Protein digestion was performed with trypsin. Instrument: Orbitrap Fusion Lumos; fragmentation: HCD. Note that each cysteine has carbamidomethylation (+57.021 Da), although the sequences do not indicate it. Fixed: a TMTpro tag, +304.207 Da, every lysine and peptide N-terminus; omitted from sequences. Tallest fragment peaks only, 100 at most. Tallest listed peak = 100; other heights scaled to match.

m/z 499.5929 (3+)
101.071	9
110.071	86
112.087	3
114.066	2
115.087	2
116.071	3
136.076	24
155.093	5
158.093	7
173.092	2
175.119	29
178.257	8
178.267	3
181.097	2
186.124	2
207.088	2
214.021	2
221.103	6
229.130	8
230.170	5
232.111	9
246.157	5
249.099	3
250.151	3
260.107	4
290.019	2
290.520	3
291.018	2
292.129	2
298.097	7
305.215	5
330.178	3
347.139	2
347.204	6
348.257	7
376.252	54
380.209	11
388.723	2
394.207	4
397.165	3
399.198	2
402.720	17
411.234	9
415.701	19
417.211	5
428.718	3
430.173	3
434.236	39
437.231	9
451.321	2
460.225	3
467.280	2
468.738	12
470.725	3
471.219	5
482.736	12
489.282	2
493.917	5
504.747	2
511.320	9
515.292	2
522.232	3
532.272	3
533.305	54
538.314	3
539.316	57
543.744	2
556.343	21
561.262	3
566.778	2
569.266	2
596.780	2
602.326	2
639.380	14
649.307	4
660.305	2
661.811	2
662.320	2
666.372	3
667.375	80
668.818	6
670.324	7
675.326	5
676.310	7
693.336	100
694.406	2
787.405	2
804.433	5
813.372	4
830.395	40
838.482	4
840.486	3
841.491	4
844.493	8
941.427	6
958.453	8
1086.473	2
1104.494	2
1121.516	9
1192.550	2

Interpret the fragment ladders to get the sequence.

Given a precursor m/z of 499.5929 and a charge of 3+, the neutral mass equals 1495.757 Da.

y ladder, read from the C-terminal end, beginning with water plus a proton (19.018):
y1 175.119: +156.101 = R
y2 246.157: +71.038 = A
y3 347.204: +101.047 = T
y4 434.236: +87.032 = S
y5 533.305: +99.069 = V
y6 693.336: +160.031 = C(+57.02)
y7 830.395: +137.059 = H
y8 958.453: +128.058 = Q
y9 1121.516: +163.063 = Y
Difference between MH+ and the last y ion: 375.25 = A with the terminal +304.21

b ions read from the N-terminal end; the starting point is a proton (1.007):
b1 376.252: +375.245 = A with the terminal +304.21
b2 539.316: +163.064 = Y
b3 667.375: +128.059 = Q
b4 804.433: +137.058 = H

This spectrum was matched to AYQHCVSTAR, which has a computed mass of 1495.753 Da.

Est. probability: 0.99
Interpreted peaks:
* 101.071 = Q immonium
* 110.071 = H immonium
* 112.087 = R-17 immonium
* 136.076 = Y immonium
* 158.093 = y1-17
* 173.092 = TA internal
* 175.119 = y1
* 229.130 = y2-17
* 232.111 = CV-28 internal
* 246.157 = y2
* 260.107 = CV internal
* 292.129 = YQ internal
* 298.097 = HC internal
* 305.215 = cleaved tag
* 330.178 = y3-17
* 347.139 = CVS internal
* 347.204 = y3
* 348.257 = a1
* 376.252 = b1
* 394.207 = b4-17^2
* 397.165 = HCV internal
* 402.720 = b4^2
* 415.701 = y7^2
* 417.211 = y4-17
* 434.236 = y4
* 470.725 = y8-18^2
* 471.219 = y8-17^2
* 482.736 = b5^2
* 493.917 = parent-17^3
* 511.320 = a2
* 515.292 = y5-18
* 532.272 = b6^2
* 533.305 = y5
* 539.316 = b2
* 561.262 = y9^2
* 566.778 = b7-18^2
* 639.380 = a3
* 667.375 = b3
* 675.326 = y6-18
* 676.310 = y6-17
* 693.336 = y6
* 787.405 = b4-17
* 804.433 = b4
* 813.372 = y7-17
* 830.395 = y7
* 941.427 = y8-17
* 958.453 = y8
* 1104.494 = y9-17
* 1121.516 = y9